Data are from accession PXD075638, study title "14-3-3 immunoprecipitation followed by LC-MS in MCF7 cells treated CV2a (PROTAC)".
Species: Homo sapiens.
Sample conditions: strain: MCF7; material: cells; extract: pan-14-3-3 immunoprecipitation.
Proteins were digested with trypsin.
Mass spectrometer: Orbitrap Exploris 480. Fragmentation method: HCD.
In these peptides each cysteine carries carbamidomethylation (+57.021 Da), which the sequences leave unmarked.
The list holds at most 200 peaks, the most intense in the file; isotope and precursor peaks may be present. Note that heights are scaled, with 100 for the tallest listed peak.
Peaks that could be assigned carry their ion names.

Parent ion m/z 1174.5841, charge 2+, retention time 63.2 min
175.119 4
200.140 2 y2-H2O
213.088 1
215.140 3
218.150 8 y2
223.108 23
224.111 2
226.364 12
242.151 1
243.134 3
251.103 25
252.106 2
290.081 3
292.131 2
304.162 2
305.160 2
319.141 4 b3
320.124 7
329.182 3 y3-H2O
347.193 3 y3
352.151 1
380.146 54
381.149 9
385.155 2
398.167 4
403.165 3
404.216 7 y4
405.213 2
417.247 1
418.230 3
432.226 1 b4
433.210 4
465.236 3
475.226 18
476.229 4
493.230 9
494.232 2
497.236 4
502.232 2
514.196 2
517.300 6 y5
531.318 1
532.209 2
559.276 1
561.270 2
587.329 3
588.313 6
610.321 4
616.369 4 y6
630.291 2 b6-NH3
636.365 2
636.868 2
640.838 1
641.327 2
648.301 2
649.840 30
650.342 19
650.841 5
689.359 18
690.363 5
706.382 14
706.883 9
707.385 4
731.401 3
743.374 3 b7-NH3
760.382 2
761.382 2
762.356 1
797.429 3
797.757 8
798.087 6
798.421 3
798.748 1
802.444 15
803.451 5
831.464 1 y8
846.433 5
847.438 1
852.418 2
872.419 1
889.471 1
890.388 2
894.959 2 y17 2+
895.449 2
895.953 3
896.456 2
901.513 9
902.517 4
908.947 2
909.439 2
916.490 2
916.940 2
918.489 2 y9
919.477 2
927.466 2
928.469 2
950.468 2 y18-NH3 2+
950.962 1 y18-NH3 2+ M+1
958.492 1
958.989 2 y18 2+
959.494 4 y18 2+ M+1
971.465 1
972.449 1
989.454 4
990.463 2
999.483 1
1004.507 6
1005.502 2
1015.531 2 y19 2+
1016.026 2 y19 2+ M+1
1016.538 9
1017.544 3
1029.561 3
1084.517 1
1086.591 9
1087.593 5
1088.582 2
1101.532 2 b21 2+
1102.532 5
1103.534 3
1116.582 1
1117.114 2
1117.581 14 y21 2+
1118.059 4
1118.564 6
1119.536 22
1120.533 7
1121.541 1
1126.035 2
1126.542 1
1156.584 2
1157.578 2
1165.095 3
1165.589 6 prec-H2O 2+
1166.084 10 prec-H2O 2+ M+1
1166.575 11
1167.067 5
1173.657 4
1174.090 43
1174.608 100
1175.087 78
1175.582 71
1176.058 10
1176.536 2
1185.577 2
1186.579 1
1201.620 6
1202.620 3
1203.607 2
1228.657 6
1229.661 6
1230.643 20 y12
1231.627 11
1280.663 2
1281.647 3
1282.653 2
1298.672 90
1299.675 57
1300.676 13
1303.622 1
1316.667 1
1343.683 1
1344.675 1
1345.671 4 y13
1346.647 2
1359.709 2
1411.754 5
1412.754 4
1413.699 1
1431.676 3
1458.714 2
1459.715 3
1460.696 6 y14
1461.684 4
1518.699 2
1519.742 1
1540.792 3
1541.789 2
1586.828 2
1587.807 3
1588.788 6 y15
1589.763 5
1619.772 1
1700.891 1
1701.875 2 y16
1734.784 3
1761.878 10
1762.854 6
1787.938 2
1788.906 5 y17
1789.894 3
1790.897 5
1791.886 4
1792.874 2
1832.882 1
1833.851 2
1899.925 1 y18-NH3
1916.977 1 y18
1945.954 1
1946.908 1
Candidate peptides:
#1 NGFIQSLKDDPSQSTNVLGEAK, probability 0.90
Mods: none
Calculated monoisotopic mass: 2347.1656 Da
Explained intensity: 11%
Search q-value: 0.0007
Protein match: Immunoglobulin G-binding protein A (spa, P38507)
Location: 123-144
Precursor neutral mass: 2347.154 Da